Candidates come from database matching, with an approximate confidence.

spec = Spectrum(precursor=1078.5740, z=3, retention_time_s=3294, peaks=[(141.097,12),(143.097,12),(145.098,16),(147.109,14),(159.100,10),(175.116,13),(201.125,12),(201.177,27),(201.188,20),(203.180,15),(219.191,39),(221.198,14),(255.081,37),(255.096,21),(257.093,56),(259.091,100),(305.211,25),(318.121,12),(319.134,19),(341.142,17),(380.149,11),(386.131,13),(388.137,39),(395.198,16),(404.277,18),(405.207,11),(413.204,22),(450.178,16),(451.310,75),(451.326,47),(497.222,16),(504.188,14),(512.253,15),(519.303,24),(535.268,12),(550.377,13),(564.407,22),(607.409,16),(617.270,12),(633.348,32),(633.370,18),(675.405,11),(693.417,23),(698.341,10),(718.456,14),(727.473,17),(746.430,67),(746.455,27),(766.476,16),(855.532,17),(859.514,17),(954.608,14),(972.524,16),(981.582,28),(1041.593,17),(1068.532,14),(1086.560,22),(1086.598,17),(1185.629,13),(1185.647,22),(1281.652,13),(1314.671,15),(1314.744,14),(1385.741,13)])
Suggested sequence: (+304.21)-VDNLPENVEATTDVTYDVVQYLK(+304.21) (99%)
Mods: an iTRAQ 8-plex tag on the N-terminus and an iTRAQ 8-plex tag on K23 | Chemical formula: C130[13C]14H229N33[15N]2O48 | Monoisotopic mass: 3232.6965 Da | Mass error: +1.1 ppm | Matched intensity: 28% | Bond coverage: 14 of 22 | Measured neutral mass: 3232.700 Da
Peak labels:
| m/z | ion |
|---|---|
| 746.43 | b4 |
| 451.33 | y1 |
| 633.35 | b3 |
| 305.21 | tag ion |
| 519.30 | b2 |
| 1185.65 | b8 |
| 1086.56 | b7 |
| 564.41 | y2 |
| 404.28 | b1 |
| 855.53 | y4 |
| 727.47 | y3 |
| 972.52 | b6 |
| 1314.67 | b9 |
| 954.61 | y5 |
| 1314.74 | y8-NH3 |
| 1385.74 | b10 |

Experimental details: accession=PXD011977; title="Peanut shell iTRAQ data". Derived from Arachis hypogaea. The sample: run type: fraction series; material: shell; extract: high-pH reversed-phase peptide fraction; itraq channels: mixed treatment conditions. Digestion protease: trypsin. MS instrument: TripleTOF 5600.